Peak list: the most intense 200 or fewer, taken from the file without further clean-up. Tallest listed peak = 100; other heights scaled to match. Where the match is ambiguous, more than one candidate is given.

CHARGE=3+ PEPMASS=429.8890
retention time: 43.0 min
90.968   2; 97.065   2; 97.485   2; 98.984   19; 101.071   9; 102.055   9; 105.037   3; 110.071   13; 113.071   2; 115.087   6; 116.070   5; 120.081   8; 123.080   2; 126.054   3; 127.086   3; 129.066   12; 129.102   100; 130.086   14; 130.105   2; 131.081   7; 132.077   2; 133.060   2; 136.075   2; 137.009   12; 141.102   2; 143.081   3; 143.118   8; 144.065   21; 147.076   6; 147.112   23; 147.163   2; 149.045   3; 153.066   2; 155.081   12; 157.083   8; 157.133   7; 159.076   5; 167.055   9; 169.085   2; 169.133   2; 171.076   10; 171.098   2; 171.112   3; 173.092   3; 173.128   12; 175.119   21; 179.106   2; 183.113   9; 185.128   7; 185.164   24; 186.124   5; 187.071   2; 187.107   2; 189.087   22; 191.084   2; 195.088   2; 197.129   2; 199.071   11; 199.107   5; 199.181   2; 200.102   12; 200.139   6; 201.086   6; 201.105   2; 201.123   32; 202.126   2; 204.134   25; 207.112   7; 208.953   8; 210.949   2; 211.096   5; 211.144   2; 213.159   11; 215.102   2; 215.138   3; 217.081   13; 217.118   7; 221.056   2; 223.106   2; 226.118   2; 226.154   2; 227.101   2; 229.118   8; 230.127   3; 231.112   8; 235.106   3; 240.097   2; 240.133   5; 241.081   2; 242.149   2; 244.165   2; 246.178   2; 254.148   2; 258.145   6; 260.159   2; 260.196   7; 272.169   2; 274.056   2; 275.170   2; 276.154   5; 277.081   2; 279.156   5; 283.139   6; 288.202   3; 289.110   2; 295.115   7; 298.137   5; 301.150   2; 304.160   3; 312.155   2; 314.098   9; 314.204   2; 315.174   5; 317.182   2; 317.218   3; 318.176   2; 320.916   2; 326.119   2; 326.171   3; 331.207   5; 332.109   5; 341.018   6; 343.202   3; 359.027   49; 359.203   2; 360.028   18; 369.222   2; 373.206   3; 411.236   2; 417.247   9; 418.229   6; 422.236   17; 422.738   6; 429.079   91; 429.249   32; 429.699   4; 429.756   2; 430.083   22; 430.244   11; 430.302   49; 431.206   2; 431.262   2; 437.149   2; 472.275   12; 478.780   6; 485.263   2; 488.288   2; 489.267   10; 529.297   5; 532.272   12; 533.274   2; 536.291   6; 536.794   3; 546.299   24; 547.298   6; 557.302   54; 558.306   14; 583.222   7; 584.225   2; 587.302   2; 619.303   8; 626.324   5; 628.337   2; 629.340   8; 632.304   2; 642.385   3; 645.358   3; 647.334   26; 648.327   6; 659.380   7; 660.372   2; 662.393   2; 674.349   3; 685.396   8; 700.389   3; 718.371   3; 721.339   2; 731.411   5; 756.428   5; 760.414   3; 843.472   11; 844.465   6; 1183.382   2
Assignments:
m/z 557.302: y(5)
m/z 189.087: a(2)
m/z 175.119: y(1)
m/z 422.236: y(8) 2+
m/z 558.306: y(5) 13C
m/z 217.081: b(2)
m/z 843.472: y(8)
m/z 199.071: b(2)-H2O
m/z 102.055: imm E
m/z 314.098: b(3)-H2O
m/z 685.396: y(6)
m/z 422.738: y(8) 2+ 13C
m/z 536.291: y(10) 2+
m/z 478.780: y(9) 2+
m/z 332.109: b(3)
m/z 331.207: y(3)
m/z 756.428: y(7)
m/z 279.156: y(5) 2+
m/z 536.794: y(10) 2+ 13C
m/z 343.202: y(6) 2+
Suggested sequence: DTDISAKPEGVR
Confidence: 99%
Could also be: none in contention
Mods: none
Elemental formula: C53H90N16O21
Bond coverage: 8 of 11
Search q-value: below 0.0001
Neutral mass: 1286.645 Da

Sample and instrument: The study's record names Macaca mulatta and Rattus norvegicus. Sample details: material: dorsolateral prefrontal cortex; time: 19.5 years of age; age group: aged, low tau phosphorylation; extract: heat-stable fraction, total lysate (unenriched). Digest: trypsin. Data were collected on Q Exactive.